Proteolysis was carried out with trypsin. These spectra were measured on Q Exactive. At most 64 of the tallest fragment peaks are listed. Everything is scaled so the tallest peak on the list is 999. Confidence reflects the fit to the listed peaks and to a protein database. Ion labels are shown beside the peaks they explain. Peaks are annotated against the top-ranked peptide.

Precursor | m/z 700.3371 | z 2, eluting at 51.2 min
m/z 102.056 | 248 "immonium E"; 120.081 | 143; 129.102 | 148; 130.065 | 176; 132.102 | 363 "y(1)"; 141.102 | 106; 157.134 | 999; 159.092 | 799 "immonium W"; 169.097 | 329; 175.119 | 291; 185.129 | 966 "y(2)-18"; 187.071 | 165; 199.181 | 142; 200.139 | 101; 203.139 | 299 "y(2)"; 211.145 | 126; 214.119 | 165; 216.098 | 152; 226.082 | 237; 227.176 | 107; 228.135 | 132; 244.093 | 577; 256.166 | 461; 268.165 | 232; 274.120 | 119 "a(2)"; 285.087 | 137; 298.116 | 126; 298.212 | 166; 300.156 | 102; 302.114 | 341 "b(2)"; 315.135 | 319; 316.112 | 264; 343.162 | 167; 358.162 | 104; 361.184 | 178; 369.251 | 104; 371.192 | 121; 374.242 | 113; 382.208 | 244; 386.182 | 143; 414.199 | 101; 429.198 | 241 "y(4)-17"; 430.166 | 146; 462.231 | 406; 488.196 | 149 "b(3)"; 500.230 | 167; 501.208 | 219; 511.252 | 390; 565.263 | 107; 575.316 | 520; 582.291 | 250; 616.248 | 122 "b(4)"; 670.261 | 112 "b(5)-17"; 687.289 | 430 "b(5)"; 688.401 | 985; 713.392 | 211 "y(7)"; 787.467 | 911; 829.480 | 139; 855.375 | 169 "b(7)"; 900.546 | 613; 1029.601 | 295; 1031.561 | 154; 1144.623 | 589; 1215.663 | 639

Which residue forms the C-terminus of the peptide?
That is leucine or isoleucine (L/I).

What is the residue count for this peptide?
Peptide length = 12 residues.

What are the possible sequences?
WDWQAPAVNEAL
P(correct): 99%

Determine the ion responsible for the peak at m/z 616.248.
The signal at m/z 616.248 corresponds to b(4), namely the first 4 residues (WDWQ), charge 1+.

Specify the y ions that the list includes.
y1, y2 and y7.